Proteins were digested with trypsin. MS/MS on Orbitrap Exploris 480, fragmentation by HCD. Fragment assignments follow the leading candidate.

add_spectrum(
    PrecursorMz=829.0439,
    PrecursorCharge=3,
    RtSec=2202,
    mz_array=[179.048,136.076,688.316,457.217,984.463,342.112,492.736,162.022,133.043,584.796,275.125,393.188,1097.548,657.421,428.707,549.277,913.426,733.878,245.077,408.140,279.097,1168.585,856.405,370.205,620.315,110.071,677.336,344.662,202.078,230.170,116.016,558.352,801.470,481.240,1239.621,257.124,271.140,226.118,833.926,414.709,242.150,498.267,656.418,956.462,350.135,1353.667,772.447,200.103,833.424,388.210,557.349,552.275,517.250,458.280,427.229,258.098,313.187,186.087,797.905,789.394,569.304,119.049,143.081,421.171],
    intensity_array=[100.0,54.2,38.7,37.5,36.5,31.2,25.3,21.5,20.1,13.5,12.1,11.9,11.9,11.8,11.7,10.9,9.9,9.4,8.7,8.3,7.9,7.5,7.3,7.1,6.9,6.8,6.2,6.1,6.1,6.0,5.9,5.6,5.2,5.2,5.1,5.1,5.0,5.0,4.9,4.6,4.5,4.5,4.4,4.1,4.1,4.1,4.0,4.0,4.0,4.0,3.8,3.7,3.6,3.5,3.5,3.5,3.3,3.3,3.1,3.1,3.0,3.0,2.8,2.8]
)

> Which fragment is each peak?
y1 +C[+57.0215] (179.048) | y2 +Y (342.112) | b2 +HH (275.125) | b3 +I (388.210) | b4 +E (517.250) | b6 +GN (688.316) | b6^2 (344.662) | b7^2 +P (393.188) | b8 +A (856.405) | b8^2 (428.707) | b9 +G (913.426) | b9^2 (457.217) | b10 +A (984.463) | b10^2 (492.736) | b11 +I (1097.548) | b11^2 (549.277) | b12 +A (1168.585) | b12^2 (584.796) | b13 +A (1239.621) | b13^2 (620.315) | b14 +N (1353.667) | b14^2 (677.336) | b15^2 +L (733.878) | b16^2 +Q (797.905) | b17^2 +A (833.424) | b16-NH3^2 (789.394) | AA internal (143.081) | AN internal (186.087) | QA internal (200.103) | PAG internal (226.118) | LQ internal (242.150) | DE internal (245.077) | AAN internal (257.124) | QAA internal (271.140) | YD internal (279.097) | LQA internal (313.187) | AYD internal (350.135) | IAAN internal (370.205) | YDE internal (408.140) | AAYD internal (421.171) | ANLQ internal (427.229) | Imm-H (110.071) | Imm-C(cam) (133.043) | Imm-Y (136.076) | b17^2+i (833.926)

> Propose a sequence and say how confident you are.
HHIEGNPAGAIAANLQAAYDEYC[+57.0215] (0.99)

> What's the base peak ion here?
mz=179.048; ion=y1; description=the last residue (C), charge 1+

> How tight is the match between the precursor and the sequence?
Error -1.2 ppm vs. calculated m/z 829.0449.